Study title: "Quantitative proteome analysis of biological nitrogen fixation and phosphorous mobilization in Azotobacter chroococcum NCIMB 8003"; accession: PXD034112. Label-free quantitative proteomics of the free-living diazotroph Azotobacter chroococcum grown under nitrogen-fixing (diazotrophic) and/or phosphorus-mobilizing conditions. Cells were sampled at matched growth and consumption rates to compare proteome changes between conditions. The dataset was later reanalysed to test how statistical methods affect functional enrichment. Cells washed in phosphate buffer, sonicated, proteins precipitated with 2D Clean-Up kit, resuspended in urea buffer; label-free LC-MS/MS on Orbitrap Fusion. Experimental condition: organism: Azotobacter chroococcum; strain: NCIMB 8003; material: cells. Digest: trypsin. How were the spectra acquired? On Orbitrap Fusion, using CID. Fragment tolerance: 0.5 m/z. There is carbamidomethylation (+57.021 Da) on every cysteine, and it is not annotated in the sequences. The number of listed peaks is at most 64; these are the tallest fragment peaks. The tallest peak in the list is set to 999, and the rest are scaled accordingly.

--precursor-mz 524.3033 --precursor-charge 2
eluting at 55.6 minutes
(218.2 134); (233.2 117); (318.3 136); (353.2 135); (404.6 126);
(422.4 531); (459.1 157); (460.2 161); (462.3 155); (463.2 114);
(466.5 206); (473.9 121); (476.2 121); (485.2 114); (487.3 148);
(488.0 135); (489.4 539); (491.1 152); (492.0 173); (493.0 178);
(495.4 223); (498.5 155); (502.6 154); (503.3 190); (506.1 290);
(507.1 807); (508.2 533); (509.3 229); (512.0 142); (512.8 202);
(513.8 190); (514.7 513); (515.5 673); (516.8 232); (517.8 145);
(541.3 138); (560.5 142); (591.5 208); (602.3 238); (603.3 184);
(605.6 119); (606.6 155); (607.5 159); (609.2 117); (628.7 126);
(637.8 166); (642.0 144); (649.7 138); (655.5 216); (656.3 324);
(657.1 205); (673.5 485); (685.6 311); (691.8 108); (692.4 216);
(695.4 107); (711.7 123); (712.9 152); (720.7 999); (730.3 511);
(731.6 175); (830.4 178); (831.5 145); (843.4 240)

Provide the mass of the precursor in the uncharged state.
Mass (neutral) 1046.592 Da, computed as (m/z − 1.00728) × 2.

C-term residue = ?
Lysine, symbol K.

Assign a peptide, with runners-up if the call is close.
#1 GFLQDVAVAK - almost certain

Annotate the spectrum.
  218.2 y2
  318.3 b3
  422.4 y8^2
  487.3 y5
  515.5 parent-18^2
  602.3 y6
  730.3 y7
  830.4 b8
  843.4 y8

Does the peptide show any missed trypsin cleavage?
There are none.

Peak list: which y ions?
y2, y5, y6, y7 and y8.

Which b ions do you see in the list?
b3 and b8.